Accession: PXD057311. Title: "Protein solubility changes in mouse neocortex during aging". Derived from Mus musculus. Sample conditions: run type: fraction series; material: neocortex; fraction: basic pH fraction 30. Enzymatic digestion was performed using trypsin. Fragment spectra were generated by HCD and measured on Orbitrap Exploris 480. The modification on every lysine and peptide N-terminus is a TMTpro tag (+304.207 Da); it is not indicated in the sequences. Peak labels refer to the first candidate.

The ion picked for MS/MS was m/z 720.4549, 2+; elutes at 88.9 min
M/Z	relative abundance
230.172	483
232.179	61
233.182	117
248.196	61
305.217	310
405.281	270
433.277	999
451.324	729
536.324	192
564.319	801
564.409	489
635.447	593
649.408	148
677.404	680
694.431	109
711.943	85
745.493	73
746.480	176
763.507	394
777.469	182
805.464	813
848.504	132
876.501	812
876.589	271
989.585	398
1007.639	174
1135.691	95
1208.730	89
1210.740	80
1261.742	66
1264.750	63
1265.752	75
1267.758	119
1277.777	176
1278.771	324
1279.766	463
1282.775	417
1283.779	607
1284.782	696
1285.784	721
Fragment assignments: y1 (451.324), y2 (564.409), y3 (635.447), y4 (763.507), y5 (876.589), y6 (1007.639), b1 (433.277), b2 (564.319), b3 (677.404), b4 (805.464), b5 (876.501), b6 (989.585), y4-H2O (745.493), y4-NH3 (746.480), a1 (405.281), a2 (536.324), a3 (649.408), a4 (777.469), a5 (848.504), prec-NH3++ (711.943), tag ion (305.217)
Rank 1: QMLQALK, confident, 99%
PTMs: only the fixed ones; Monoisotopic mass: 1438.8827 Da; Share of listed intensity explained: 64%; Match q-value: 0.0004; Taxon: Mus musculus; Measured neutral mass: 1438.895 Da